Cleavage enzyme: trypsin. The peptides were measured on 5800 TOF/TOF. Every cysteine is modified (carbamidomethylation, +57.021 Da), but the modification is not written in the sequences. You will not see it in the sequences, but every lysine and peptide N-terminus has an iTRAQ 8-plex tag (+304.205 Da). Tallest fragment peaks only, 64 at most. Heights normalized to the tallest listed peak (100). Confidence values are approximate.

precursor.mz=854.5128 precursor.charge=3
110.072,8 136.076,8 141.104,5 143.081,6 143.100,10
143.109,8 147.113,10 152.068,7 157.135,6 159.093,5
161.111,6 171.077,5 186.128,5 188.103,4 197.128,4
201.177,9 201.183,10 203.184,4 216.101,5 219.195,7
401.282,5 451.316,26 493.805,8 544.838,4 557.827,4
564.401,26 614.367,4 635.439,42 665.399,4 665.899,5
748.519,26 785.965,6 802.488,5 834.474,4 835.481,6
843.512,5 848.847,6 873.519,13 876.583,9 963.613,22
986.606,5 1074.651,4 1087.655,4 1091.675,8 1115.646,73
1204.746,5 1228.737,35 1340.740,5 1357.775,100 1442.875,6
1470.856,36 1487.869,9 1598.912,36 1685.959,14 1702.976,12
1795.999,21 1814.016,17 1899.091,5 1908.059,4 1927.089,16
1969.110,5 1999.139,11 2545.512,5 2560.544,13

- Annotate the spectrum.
  451.32 y1, 564.40 y2, 635.44 y3, 748.52 y4, 876.58 y5, 963.61 y6, 1091.68 y7, 1204.75 y8, 802.49 b4, 873.52 b5, 986.61 b6, 493.81 b6 2+, 1115.65 b7, 1228.74 b8, 1357.78 b9, 1470.86 b10, 1598.91 b11, 1685.96 b12, 1814.02 b13, 1927.09 b14, 1074.65 y7-NH3, 1340.74 b9-NH3, 834.47 b12-H2O 2+, 1796.00 b13-H2O, 1087.66 a7, 1899.09 a14, 848.85 parent-NH3 3+

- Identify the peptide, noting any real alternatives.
  RNVQALEIELQSQLALK
Assignment confidence: high

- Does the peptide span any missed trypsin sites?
  1 found, after R1.

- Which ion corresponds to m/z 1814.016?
  The ion b13 gives the peak at m/z 1814.016; it corresponds to the first 13 residues (RNVQALEIELQSQ), charge 1+.

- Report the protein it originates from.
  Keratin, type I cytoskeletal 10 (KRT10, P13645, Homo sapiens), residues 370 to 386.